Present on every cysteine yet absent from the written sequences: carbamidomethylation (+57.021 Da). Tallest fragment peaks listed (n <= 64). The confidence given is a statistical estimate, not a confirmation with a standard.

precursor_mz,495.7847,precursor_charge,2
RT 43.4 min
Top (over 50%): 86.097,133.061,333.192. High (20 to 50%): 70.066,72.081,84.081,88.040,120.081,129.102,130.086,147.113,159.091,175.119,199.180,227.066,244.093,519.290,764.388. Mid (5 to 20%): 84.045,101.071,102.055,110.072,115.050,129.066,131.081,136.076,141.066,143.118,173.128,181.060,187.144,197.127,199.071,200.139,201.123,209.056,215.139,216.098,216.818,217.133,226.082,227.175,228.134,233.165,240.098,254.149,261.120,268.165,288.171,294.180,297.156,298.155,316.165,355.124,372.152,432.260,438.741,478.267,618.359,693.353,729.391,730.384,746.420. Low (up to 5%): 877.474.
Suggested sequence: LLATNPSFK
Estimated confidence: firm
Mods: none
Elemental formula: C46H75N11O13
Calculated monoisotopic mass: 989.5546 Da
Precursor error: +0.3 ppm
Bond coverage: 6 of 8
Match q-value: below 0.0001
Protein: Rho guanine nucleotide exchange factor 26 (Arhgef26, D3YYY8)
Location: 544-552
Protein's organism: Mus musculus
Precursor neutral mass: 989.555 Da
Peak assignments: {"86.097": "imm(L/I)", "199.180": "a2", "129.102": "y1-H2O", "147.113": "y1", "120.081": "imm(F)", "70.066": "imm(P)", "764.388": "y7", "84.081": "imm(K-NH3)", "130.086": "y1-NH3", "227.175": "b2", "478.267": "y4", "693.353": "y6", "294.180": "y2", "877.474": "y8"}
Likely also present: DQQVSVWK [z=2] - b2 244.093, y2 333.192, b3 372.152, y3 432.260, y4 519.290, y5 618.359, y6 746.420

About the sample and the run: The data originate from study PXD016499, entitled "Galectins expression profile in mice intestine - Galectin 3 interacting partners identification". organism=Mus musculus. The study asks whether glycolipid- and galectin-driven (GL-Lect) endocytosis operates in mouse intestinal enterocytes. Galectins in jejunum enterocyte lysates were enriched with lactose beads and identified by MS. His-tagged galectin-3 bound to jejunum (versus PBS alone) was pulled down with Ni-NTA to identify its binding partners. The sample: strain: C57BL/6; material: jejunum enterocytes. Proteins were digested with trypsin. Ions fragmented via HCD.